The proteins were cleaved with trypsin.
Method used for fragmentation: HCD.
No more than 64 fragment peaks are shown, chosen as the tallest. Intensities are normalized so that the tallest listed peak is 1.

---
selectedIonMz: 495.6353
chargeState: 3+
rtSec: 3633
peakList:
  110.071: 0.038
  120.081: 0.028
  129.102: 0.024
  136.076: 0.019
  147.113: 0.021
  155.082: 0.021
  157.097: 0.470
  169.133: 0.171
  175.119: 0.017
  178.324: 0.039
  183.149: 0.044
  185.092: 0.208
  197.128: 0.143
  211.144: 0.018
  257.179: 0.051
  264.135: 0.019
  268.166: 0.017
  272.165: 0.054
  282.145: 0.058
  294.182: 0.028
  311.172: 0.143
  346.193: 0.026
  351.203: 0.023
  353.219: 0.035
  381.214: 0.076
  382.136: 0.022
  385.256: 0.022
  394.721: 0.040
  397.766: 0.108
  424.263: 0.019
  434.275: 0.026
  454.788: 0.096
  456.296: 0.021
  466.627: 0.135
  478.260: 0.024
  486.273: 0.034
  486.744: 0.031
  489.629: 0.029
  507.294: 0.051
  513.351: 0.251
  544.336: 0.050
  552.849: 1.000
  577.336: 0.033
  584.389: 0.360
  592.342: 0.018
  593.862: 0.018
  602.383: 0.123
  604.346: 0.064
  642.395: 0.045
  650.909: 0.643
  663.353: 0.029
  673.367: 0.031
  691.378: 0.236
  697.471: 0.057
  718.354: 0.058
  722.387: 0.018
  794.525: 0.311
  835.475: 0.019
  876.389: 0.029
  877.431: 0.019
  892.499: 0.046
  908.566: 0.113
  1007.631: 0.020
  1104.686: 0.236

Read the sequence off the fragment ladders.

For precursor m/z 495.6353 and charge 3+: neutral mass 1483.884 Da.

y ladder, read from the C-terminal end, beginning with water plus a proton (19.018):
y1 147.113: +128.095 = K
y(n) 513.351: +366.238 = a stretch of undetermined residues
y(n) 584.389: +71.038 = A
y(n) 697.471: +113.082 = L/I
y(n) 794.525: +97.054 = P
y(n) 908.566: +114.041 = N
y(n) 1007.631: +99.065 = V
y(n) 1104.686: +97.055 = P
Step from the final y ion to the whole peptide (MH+): 380.21 = a stretch of undetermined residues

b ladder as read from the N-terminus, with a proton (1.007) as the base:
b2 185.092: +184.085 = a gap consistent with P + S
b3 282.145: +97.053 = P
b4 381.214: +99.069 = V
b6 577.336: +196.122 = a gap consistent with P + V
b7 691.378: +114.042 = N

Sequence with mass gaps: {184.085}PVPVNPLA{366.238}K. I and L are not distinguished.

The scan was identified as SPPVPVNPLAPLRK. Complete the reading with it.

- SP: calculated 184.085, observed 184.085
- PLR: calculated 366.238, observed 366.238
The peptide's calculated mass is 1483.887 Da.

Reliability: 99%
Peak assignments: 129.102 (y1-H2O), 147.113 (y1), 157.097 (a2), 169.133 (internal PV-CO), 183.149 (internal PL-CO), 185.092 (b2), 197.128 (internal PV), 211.144 (internal PL), 257.179 (y4++), 264.135 (b3-H2O), 282.145 (b3), 294.182 (internal PPV), 311.172 (internal PVN), 353.219 (a4), 381.214 (b4), 397.766 (y7++), 434.275 (y12+++), 454.788 (y8++), 466.627 (y13+++), 489.629 (parent-H2O+++), 507.294 (internal PVPVN), 513.351 (y4), 544.336 (y10-NH3++), 552.849 (y10++), 577.336 (b6), 584.389 (y5), 592.342 (internal PVNPLA), 602.383 (y11++), 604.346 (internal PPVPVN), 642.395 (y12-NH3++), 650.909 (y12++), 673.367 (b7-H2O), 691.378 (b7), 697.471 (y6), 794.525 (y7), 908.566 (y8), 1007.631 (y9), 1104.686 (y10)